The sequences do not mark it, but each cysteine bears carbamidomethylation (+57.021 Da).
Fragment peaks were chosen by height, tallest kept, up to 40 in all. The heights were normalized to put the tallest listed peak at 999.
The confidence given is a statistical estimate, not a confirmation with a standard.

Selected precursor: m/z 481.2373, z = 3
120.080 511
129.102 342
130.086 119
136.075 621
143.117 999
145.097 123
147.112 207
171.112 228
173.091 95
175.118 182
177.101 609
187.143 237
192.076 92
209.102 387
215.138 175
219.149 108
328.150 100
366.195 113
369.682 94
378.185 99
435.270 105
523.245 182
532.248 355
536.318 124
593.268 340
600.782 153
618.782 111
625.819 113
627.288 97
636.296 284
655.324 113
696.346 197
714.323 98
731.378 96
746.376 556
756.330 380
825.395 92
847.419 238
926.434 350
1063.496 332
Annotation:
175.118  y1
435.270  y3
536.318  y4
696.346  y5
825.395  y6
926.434  y7
1063.496  y8
532.248  y8^2
600.782  y9^2
636.296  y10^2
171.112  b2
523.245  y8-H2O^2
627.288  y10-H2O^2
143.117  a2
209.102  int AH
120.080  imm(F)
Best match: AVAHHTECTFIR (very strong, 99%)
Molecular formula: C62H96N20O18S
Calculated monoisotopic mass: 1440.6932 Da
Precursor error: -2.2 ppm
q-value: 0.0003
Neutral mass: 1440.690 Da

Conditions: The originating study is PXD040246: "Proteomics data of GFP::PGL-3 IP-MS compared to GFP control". Sampled organism(s): Caenorhabditis elegans. Sample details: material: embryos; treatment: heat stress (26 °C); extract: GFP-Trap immunoprecipitation. Proteolysis was carried out with trypsin. Fragmentation by HCD; spectra measured on Orbitrap Exploris 480.